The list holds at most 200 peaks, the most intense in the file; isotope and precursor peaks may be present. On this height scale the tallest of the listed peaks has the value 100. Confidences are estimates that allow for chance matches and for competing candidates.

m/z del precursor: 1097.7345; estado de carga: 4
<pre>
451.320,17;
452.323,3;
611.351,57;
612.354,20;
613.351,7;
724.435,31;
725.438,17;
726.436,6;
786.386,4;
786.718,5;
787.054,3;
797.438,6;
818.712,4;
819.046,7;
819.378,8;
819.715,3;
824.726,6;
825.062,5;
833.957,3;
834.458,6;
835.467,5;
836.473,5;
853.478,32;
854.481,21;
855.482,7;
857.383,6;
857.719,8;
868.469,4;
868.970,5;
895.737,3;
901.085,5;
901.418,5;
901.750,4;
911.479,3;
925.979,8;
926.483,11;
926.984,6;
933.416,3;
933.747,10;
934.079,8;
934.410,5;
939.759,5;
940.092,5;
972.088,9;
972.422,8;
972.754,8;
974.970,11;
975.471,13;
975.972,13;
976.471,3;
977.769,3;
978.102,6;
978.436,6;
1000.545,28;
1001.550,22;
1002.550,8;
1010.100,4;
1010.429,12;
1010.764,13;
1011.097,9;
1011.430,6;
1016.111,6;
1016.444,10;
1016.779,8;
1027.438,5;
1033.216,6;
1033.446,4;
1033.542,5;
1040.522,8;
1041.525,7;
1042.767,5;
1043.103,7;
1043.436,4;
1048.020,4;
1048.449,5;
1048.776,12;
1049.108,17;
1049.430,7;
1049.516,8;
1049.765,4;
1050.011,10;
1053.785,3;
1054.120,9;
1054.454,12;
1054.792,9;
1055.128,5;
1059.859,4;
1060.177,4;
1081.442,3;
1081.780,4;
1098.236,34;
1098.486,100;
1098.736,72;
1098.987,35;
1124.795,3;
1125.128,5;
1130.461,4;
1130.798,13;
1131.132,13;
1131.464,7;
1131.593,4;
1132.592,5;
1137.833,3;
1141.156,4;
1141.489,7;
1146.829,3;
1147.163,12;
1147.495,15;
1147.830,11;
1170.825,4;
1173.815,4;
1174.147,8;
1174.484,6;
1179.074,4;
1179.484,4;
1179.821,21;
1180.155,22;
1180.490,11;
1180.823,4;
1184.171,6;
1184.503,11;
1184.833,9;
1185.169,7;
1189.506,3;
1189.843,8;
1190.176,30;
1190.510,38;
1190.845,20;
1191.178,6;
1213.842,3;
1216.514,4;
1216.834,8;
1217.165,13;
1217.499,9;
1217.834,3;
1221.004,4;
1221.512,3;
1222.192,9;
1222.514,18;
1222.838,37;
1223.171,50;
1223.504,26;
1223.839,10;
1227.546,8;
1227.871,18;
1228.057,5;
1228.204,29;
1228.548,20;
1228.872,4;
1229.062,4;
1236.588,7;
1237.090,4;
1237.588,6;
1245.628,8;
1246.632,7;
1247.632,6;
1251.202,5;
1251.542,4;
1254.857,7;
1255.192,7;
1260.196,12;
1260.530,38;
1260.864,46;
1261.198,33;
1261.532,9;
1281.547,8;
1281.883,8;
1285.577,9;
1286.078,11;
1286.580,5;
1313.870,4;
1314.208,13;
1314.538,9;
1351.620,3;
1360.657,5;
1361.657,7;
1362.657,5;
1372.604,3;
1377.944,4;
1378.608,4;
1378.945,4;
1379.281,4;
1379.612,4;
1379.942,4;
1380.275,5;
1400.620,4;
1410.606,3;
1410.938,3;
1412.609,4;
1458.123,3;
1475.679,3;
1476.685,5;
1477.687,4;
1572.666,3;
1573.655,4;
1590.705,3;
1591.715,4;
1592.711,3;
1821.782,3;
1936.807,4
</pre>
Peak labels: 611.351 (y2), 853.478 (y4), 724.435 (y3), 1000.545 (y5), 1001.550 (y5 13C), 854.481 (y4 13C), 612.354 (y2 13C), 725.438 (y3 13C), 451.320 (y1), 975.471 (b11++ 13C), 1010.764 (b20+++ 13C2), 975.972 (b11++ 13C2), 1010.429 (b20+++ 13C), 926.483 (b11-H3PO4++ 13C), 974.970 (b11++), 933.747 (b18+++ 13C), 1011.097 (b20+++ 13C3), 1002.550 (y5 13C2), 1040.522 (b6), 934.079 (b18+++ 13C2), 1245.628 (y7), 925.979 (b11-H3PO4++), 819.378 (b15+++ 13C2), 1227.546 (b15++), 1246.632 (y7 13C), 1361.657 (y8 13C), 819.046 (b15+++ 13C), 855.482 (y4 13C2), 1041.525 (b6 13C), 1247.632 (y7 13C2), 926.984 (b11-H3PO4++ 13C2), 726.436 (y3 13C2), 834.458 (b9++ 13C), 797.438 (b4), 1360.657 (y8), 1362.657 (y8 13C2), 934.410 (b18+++ 13C3), 835.467 (y4-H2O), 1476.685 (y9 13C), 868.970 (b10-H3PO4++ 13C), 1132.592 (y6 13C), 836.473 (y4-H2O 13C), 1228.057 (b15++ 13C), 1010.100 (b20+++), 868.469 (b10-H3PO4++), 1477.687 (y9 13C2), 1936.807 (y27-H3PO4++), 818.712 (b15+++), 1591.715 (y10 13C), 1131.593 (y6), 1592.711 (y10 13C2), 819.715 (b15+++ 13C3), 1590.705 (y10), 911.479 (b5), 833.957 (b9++), 933.416 (b18+++), 976.471 (b11++ 13C3), 1475.679 (y9), 452.323 (y1 13C)
Best match: (tmtpro)-ISYENEGHK(tmtpro)S(ph)DNEFDDNDDDDNMFEIC(cam)K(tmtpro) (confidence 0.99)
Modified residues: a TMTpro tag on the N-terminus, a TMTpro tag on K9, phosphorylation on S10, carbamidomethylation on C27 and a TMTpro tag on K28 | Error: +1.4 ppm | Matched intensity: 28% | Protein match: CDC73 domain-containing protein, putative (PF3D7_0520700, Q8I3Q4) | Residues: 607-634 | Precursor neutral mass: 4386.909 Da | Order taken from the database: I1-E4, G7-K9, S10-D11, N12-D15, D16-D18

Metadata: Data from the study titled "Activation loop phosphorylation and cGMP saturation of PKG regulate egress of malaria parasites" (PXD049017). Sample source (organism): Plasmodium falciparum 3D7. Sample details: strain: 3D7; material: schizonts; treatment: compound 2 for 2 h then washout for 15 min; extract: phosphopeptides (SMOAC TiO2 and Fe-NTA), high pH reversed-phase fraction; tmt mix: PKG-GFP control, pkg T695A and pkg T695E lines (rapamycin treated), 3 biological x 2 technical replicates; fraction: 4. Digestion enzyme: trypsin. Fragmentation: CID; instrument: Orbitrap Eclipse.